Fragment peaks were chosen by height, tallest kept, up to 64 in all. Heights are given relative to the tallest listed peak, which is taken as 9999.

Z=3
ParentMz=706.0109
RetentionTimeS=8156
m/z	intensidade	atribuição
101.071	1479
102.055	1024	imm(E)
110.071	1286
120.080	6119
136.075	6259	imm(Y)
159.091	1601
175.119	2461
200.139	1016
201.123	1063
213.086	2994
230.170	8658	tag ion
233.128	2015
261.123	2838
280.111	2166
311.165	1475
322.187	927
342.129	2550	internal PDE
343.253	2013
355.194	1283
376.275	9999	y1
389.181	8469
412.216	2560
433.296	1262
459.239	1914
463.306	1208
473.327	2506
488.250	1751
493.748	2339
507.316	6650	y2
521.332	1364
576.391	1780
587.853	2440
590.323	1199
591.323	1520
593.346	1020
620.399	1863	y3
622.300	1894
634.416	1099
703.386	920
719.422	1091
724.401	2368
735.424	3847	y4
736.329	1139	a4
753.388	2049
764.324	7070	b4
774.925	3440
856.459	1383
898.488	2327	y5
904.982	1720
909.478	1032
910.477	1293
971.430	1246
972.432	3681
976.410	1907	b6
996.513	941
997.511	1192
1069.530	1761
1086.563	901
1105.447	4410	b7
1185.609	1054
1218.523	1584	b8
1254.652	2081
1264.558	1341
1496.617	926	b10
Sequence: (tmt)-MENC(cam)PDELYDIMK(tmt)
Match probability: 0.99
PTMs: a TMT 6/10/11-plex tag on the N-terminus, carbamidomethylation on C4 and a TMT 6/10/11-plex tag on K13; Protein match: Tyrosine-protein kinase (LYN, A0ABI7XVN4); Location: 531-543; Species: Felis catus; Measured neutral mass: 2115.011 Da; Residues whose order the peaks leave open: M1-C4, P5-D6

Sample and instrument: The specimen is from Felis catus. Sample details: material: kidney cortex. For digestion, trypsin was used. The measurements were made on Orbitrap Fusion Lumos.